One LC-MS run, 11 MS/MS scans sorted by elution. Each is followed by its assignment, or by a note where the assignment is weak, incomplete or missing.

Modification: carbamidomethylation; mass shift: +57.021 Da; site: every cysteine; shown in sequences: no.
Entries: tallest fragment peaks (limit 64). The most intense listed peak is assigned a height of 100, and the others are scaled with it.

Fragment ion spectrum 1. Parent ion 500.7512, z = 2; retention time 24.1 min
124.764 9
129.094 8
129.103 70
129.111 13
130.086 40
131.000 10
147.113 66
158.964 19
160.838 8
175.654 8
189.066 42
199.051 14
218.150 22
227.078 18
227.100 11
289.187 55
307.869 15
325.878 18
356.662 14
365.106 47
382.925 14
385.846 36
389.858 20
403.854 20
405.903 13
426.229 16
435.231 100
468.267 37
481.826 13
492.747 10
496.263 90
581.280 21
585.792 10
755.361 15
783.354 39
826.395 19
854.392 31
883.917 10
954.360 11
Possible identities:
  KCPYYAAK | highly likely, 85%
Modifications: only the fixed ones
Precursor mass error: +3.1 ppm
Intensity explained: 46%
Bond coverage: 3 of 7
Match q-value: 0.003
Measured neutral mass: 999.488 Da
Residues the ladder does not order: K1-Y5
Annotated peaks: 147.113 (y1); 218.150 (y2); 289.187 (y3); 356.662 (b5++); 783.354 (b6); 854.392 (b7); 129.103 (y1-H2O); 130.086 (y1-NH3); 435.231 (y4-NH3); 755.361 (a6); 826.395 (a7)

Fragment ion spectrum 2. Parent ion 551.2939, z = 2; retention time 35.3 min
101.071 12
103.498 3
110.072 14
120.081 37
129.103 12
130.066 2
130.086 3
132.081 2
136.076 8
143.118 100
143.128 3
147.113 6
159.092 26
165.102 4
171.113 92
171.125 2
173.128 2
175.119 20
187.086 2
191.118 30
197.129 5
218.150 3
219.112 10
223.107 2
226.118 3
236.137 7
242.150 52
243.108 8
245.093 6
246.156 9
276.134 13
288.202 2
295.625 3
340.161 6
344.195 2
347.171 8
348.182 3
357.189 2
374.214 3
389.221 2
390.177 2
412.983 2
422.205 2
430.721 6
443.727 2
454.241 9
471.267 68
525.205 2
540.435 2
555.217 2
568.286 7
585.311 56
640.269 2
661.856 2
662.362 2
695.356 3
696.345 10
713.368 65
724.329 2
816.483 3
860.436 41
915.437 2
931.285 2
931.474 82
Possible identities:
  AVAFQNPQAR | almost certain, 99%
Modifications: none
Precursor mass error: +0.5 ppm
Intensity explained: 84%
Bond coverage: 8 of 9
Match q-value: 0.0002
Measured neutral mass: 1100.573 Da
Residues the ladder does not order: A1-V2
Annotated peaks: 175.119 (y1); 246.156 (y2); 374.214 (y3); 471.267 (y4); 585.311 (y5); 713.368 (y6); 357.189 (y6++); 860.436 (y7); 430.721 (y7++); 931.474 (y8); 171.113 (b2); 242.150 (b3); 389.221 (b4); 454.241 (y4-NH3); 568.286 (y5-NH3); 696.345 (y6-NH3); 422.205 (y7-NH3++); 143.118 (a2); 191.118 (int(AF-CO)); 219.112 (int(AF)); 226.118 (int(PQ)); 243.108 (int(QN)); 276.134 (int(FQ)); 340.161 (int(QNP)); 347.171 (int(AFQ)); 390.177 (int(FQN)); 101.071 (Q immonium); 120.081 (F immonium)

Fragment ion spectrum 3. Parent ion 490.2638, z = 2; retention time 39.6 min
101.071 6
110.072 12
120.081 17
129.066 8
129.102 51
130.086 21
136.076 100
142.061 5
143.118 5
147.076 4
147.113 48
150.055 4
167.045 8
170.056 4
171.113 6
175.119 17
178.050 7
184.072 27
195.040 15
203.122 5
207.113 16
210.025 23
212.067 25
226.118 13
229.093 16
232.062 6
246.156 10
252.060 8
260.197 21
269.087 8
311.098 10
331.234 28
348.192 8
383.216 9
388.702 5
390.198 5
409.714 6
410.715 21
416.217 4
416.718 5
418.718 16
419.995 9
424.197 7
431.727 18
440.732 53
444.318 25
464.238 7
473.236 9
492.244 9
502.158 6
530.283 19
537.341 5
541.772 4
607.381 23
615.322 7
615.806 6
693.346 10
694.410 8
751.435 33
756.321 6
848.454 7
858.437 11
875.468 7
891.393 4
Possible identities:
  NNGSYLAIK | almost certain, 99%
Modifications: none
Precursor mass error: -0.4 ppm
Intensity explained: 46%
Bond coverage: 7 of 8
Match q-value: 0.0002
Measured neutral mass: 978.513 Da
Residues the ladder does not order: none
Annotated peaks: 147.113 (y1); 260.197 (y2); 331.234 (y3); 444.318 (y4); 607.381 (y5); 694.410 (y6); 751.435 (y7); 229.093 (b2); 129.102 (y1-H2O); 130.086 (y1-NH3); 848.454 (y8-NH3); 212.067 (b2-NH3); 269.087 (b3-NH3); 348.192 (int(YLA)); 136.076 (Y immonium)

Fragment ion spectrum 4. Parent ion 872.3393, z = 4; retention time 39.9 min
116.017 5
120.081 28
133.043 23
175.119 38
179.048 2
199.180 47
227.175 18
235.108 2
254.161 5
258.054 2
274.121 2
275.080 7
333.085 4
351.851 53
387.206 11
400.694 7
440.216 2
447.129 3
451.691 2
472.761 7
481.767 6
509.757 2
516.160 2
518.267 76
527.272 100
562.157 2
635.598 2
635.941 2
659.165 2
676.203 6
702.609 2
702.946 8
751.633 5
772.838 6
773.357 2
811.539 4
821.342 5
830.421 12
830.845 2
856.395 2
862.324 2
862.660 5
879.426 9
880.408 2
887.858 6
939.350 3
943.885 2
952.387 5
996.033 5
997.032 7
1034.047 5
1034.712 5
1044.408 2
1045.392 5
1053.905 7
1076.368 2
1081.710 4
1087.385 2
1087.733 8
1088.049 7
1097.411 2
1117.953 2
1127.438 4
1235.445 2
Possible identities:
  LLCNGDNDCGDFSDEDDCESDPRPPCRDR | highly likely, 90%
Modifications: only the fixed ones
Precursor mass error: +0.9 ppm
Intensity explained: 77%
Bond coverage: 12 of 28
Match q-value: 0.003
Measured neutral mass: 3485.328 Da
Residues the ladder does not order: G5-D8, C9-D11, S13-D14, C18-D21, P22-R23, P24-D28
Annotated peaks: 175.119 (y1); 400.694 (y6++); 527.272 (y8++); 351.851 (y8+++); 772.838 (y12++); 887.858 (y14++); 952.387 (y15++); 702.609 (y17+++); 751.633 (y18+++); 862.324 (y21+++); 996.033 (y25+++); 1034.047 (y26+++); 1087.385 (y27+++); 227.175 (b2); 387.206 (b3); 518.267 (y8-H2O++); 821.342 (y13-H2O++); 943.885 (y15-NH3++); 1044.408 (y17-H2O++); 1117.953 (y18-H2O++); 199.180 (a2); 235.108 (int(FS)); 254.161 (int(PR)); 274.121 (int(LC)); 275.080 (int(CN)); 333.085 (int(DCG)); 447.129 (int(CNGD)); 120.081 (F immonium); 133.043 (C(cam) immonium); 862.660 (y21+++ isotope)

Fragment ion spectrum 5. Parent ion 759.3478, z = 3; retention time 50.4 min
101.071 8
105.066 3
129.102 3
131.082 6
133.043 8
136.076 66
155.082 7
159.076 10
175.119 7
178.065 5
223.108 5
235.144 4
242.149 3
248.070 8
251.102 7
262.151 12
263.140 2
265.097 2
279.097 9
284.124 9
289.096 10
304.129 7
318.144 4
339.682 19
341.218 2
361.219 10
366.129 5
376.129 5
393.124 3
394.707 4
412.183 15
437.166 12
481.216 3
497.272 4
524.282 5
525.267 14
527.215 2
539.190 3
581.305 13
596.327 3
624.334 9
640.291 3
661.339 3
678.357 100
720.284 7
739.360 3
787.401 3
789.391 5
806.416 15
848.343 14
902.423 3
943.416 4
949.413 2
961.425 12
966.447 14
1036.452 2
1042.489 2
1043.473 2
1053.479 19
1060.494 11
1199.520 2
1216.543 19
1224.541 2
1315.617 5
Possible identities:
  ASYDPGEQIVYSCQPGYVSR | almost certain, 99%
Modifications: only the fixed ones
Precursor mass error: +0.0 ppm
Intensity explained: 92%
Bond coverage: 15 of 19
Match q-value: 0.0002
Measured neutral mass: 2275.022 Da
Residues the ladder does not order: A1-S2, Y3-D4, P5-E7
Annotated peaks: 175.119 (y1); 262.151 (y2); 361.219 (y3); 524.282 (y4); 581.305 (y5); 678.357 (y6); 339.682 (y6++); 806.416 (y7); 966.447 (y8); 1053.479 (y9); 1216.543 (y10); 1315.617 (y11); 159.076 (b2); 437.166 (b4); 720.284 (b7); 848.343 (b8); 961.425 (b9); 1060.494 (b10); 789.391 (y7-NH3); 394.707 (y7-H2O++); 949.413 (y8-NH3); 1036.452 (y9-NH3); 1199.520 (y10-NH3); 304.129 (b3-H2O); 943.416 (b9-H2O); 1042.489 (b10-H2O); 1043.473 (b10-NH3); 131.082 (a2); 155.082 (int(PG)); 223.108 (int(SY-CO)); 235.144 (int(VY-CO)); 242.149 (int(QI)); 248.070 (int(SC)); 251.102 (int(SY)); 263.140 (int(VY)); 279.097 (int(YD)); 284.124 (int(PGE)); 289.096 (int(CQ)); 318.144 (int(PGY)); 341.218 (int(QIV)); 366.129 (int(SYD)); 376.129 (int(SCQ)); 412.183 (int(PGEQ)); 525.267 (int(PGEQI)); 539.190 (int(YSCQ)); 624.334 (int(PGEQIV)); 101.071 (Q immonium); 133.043 (C(cam) immonium); 136.076 (Y immonium)

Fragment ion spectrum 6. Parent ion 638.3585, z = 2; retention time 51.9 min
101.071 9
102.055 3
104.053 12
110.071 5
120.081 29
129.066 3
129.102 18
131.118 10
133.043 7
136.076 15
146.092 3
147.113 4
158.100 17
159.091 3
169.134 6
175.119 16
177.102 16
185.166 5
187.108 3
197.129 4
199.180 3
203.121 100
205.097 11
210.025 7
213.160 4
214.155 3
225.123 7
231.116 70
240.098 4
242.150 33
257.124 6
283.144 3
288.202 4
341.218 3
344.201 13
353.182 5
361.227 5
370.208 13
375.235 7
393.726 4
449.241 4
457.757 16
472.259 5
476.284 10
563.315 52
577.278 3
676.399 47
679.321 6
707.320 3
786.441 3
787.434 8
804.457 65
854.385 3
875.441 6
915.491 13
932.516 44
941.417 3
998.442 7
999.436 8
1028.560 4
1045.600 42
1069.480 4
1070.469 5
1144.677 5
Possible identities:
  MVLQQISTSLR | almost certain, 99%
Modifications: none
Precursor mass error: +0.6 ppm
Intensity explained: 71%
Bond coverage: 10 of 10
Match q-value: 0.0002
Measured neutral mass: 1274.702 Da
Residues the ladder does not order: none
Annotated peaks: 175.119 (y1); 288.202 (y2); 375.235 (y3); 476.284 (y4); 563.315 (y5); 676.399 (y6); 804.457 (y7); 932.516 (y8); 1045.600 (y9); 1144.677 (y10); 231.116 (b2); 344.201 (b3); 472.259 (b4); 786.441 (y7-H2O); 787.434 (y7-NH3); 393.726 (y7-H2O++); 915.491 (y8-NH3); 457.757 (y8-H2O++); 203.121 (a2); 185.166 (int(VL-CO)); 213.160 (int(VL)); 214.155 (int(LQ-CO)); 242.150 (int(LQ)); 257.124 (int(QQ)); 341.218 (int(VLQ)); 370.208 (int(LQQ)); 101.071 (Q immonium); 104.053 (M immonium)

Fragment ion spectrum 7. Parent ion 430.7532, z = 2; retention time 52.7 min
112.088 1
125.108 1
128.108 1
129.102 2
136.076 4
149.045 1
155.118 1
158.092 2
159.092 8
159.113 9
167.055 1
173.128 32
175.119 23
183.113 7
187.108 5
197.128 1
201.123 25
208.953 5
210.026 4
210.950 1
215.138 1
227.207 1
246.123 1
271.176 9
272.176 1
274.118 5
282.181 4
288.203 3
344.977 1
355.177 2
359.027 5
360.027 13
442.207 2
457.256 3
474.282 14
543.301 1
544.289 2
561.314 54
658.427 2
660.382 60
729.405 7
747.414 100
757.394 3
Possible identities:
  ISVSWLR | almost certain, 99%
Modifications: none
Precursor mass error: +0.3 ppm
Intensity explained: 87%
Bond coverage: 6 of 6
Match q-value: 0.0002
Measured neutral mass: 859.492 Da
Residues the ladder does not order: none
Annotated peaks: 175.119 (y1); 288.203 (y2); 474.282 (y3); 561.314 (y4); 660.382 (y5); 747.414 (y6); 201.123 (b2); 158.092 (y1-NH3); 271.176 (y2-NH3); 457.256 (y3-NH3); 543.301 (y4-H2O); 544.289 (y4-NH3); 729.405 (y6-H2O); 183.113 (b2-H2O); 282.181 (b3-H2O); 173.128 (a2); 159.113 (int(SV-CO)); 187.108 (int(SV)); 246.123 (int(SW-CO)); 274.118 (int(SW)); 112.088 (R-NH3 immonium); 159.092 (W immonium)

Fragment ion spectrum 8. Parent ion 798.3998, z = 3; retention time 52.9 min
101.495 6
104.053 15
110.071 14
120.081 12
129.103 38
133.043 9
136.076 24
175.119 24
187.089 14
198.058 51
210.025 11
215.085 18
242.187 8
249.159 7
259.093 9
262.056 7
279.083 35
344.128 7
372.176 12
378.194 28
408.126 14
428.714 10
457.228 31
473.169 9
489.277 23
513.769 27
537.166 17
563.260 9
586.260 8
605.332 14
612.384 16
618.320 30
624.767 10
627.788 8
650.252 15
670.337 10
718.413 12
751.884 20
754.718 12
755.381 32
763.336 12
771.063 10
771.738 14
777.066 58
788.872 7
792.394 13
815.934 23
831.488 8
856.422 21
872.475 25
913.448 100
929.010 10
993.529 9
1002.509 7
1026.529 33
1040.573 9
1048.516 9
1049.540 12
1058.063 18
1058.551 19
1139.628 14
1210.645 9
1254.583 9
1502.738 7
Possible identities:
  MM[+15.9949]EEILKYEALIGTHESNIR | more likely than not, 70%
  M[+15.9949]MEEILKYEALIGTHESNIR | less likely, 25%
Measured neutral mass: 2392.178 Da
Annotated peaks (best match): 175.119 (y1); 489.277 (y4); 618.320 (y5); 755.381 (y6); 378.194 (y6++); 856.422 (y7); 428.714 (y7++); 913.448 (y8); 457.228 (y8++); 1026.529 (y9); 513.769 (y9++); 1139.628 (y10); 1210.645 (y11); 1502.738 (y13); 751.884 (y13++); 815.934 (y14++); 872.475 (y15++); 929.010 (y16++); 993.529 (y17++); 1058.063 (y18++); 754.718 (y19+++); 279.083 (b2); 408.126 (b3); 537.166 (b4); 650.252 (b5); 763.336 (b6); 1254.583 (b10); 627.788 (b10++); 1049.540 (y18-NH3++); 215.085 (b2-CH4SO); 344.128 (b3-CH4SO); 473.169 (b4-CH4SO); 777.066 (p-CH4SO+++); 792.394 (p-H2O+++); 242.187 (int(LK)); 259.093 (int(EE)); 372.176 (int(EEI)); 104.053 (M immonium); 110.071 (H immonium); 136.076 (Y immonium)

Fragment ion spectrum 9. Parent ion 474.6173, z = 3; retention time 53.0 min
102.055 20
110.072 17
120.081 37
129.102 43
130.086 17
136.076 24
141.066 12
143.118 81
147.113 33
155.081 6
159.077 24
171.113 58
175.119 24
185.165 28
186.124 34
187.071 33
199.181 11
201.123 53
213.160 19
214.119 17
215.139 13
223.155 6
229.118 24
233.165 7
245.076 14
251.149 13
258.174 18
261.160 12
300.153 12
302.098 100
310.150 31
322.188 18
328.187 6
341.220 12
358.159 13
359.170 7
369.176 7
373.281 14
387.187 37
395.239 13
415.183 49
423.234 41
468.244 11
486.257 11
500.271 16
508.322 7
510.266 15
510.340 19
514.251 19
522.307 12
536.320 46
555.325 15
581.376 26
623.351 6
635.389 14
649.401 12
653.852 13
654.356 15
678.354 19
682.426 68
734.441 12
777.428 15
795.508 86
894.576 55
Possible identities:
  IGEDIVITAHILK | almost certain, 99%
Modifications: none
Precursor mass error: +0.8 ppm
Intensity explained: 54%
Bond coverage: 10 of 12
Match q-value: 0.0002
Measured neutral mass: 1420.830 Da
Residues the ladder does not order: I1-G2
Annotated peaks: 147.113 (y1); 373.281 (y3); 510.340 (y4); 581.376 (y5); 682.426 (y6); 795.508 (y7); 894.576 (y8); 171.113 (b2); 300.153 (b3); 415.183 (b4); 129.102 (y1-H2O); 130.086 (y1-NH3); 143.118 (a2); 387.187 (a4); 302.098 (int(GED)); 310.150 (int(TAH)); 322.188 (int(AHI)); 328.187 (int(DIV)); 358.159 (int(EDI)); 423.234 (int(ITAH)); 102.055 (E immonium); 110.072 (H immonium)

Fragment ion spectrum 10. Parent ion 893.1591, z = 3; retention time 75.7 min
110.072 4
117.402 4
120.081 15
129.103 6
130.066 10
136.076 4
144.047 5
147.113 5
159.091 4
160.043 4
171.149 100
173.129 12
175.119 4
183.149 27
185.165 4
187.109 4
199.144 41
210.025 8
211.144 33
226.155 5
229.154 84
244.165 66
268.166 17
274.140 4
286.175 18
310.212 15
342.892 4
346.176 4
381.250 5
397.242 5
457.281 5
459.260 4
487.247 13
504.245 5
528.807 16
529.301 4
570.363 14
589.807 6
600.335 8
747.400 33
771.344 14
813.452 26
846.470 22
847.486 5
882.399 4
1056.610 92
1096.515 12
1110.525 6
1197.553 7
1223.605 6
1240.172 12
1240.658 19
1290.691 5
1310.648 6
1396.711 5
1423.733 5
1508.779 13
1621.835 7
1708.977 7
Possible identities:
  VVSLDGNFHPLSELIPLVFIQDPK | highly likely, 90%
Modifications: none
Precursor mass error: +1.0 ppm
Intensity explained: 68%
Bond coverage: 11 of 23
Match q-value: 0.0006
Measured neutral mass: 2676.455 Da
Residues the ladder does not order: L4-H9, P10-L14, P16-L17, Q21-D22
Annotated peaks: 147.113 (y1); 244.165 (y2); 487.247 (y4); 600.335 (y5); 747.400 (y6); 846.470 (y7); 1056.610 (y9); 528.807 (y9++); 1708.977 (y15); 1240.172 (y22++); 199.144 (b2); 286.175 (b3); 1508.779 (b14); 1621.835 (b15); 129.103 (y1-H2O); 226.155 (y2-H2O); 268.166 (b3-H2O); 381.250 (b4-H2O); 171.149 (a2); 183.149 (int(PL-CO)); 187.109 (int(VS)); 211.144 (int(PL)); 310.212 (int(PLV)); 457.281 (int(PLVF)); 504.245 (int(FIQD)); 570.363 (int(PLVFI)); 110.072 (H immonium); 120.081 (F immonium)

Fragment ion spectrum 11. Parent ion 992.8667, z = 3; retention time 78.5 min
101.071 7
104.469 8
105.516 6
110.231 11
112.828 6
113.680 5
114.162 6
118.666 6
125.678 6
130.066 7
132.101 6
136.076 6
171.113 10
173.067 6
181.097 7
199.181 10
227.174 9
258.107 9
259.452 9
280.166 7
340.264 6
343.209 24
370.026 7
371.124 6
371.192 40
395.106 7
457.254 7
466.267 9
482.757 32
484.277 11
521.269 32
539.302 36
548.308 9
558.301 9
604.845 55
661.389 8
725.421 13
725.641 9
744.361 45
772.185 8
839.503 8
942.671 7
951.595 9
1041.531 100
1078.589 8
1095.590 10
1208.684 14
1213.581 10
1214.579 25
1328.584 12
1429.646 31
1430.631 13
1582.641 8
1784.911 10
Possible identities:
  QELLPAGSVSLIILLTDGDPTVGETNPAR | highly likely, 90%
Modifications: none
Precursor mass error: -1.1 ppm
Intensity explained: 51%
Bond coverage: 13 of 28
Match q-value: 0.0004
Measured neutral mass: 2975.578 Da
Residues the ladder does not order: Q1-E2, P5-L11, G18-D19, P20-V22, G23-E24, P27-R29
Annotated peaks: 343.209 (y3); 457.254 (y4); 558.301 (y5); 744.361 (y7); 1041.531 (y10); 521.269 (y10++); 1213.581 (y12); 1328.584 (y13); 1429.646 (y14); 258.107 (b2); 371.192 (b3); 484.277 (b4); 1095.590 (b11); 1208.684 (b12); 466.267 (b4-H2O); 1078.589 (b11-NH3); 101.071 (a1); 199.181 (int(LL-CO)); 227.174 (int(LL))

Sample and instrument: Biological source: Felis catus. Sample conditions: strain: domestic short hair; material: kidney; health: AA amyloidosis with renal failure; setting: animal shelter. The proteins had been digested by trypsin. Precursors were fragmented using HCD; instrument: Q Exactive.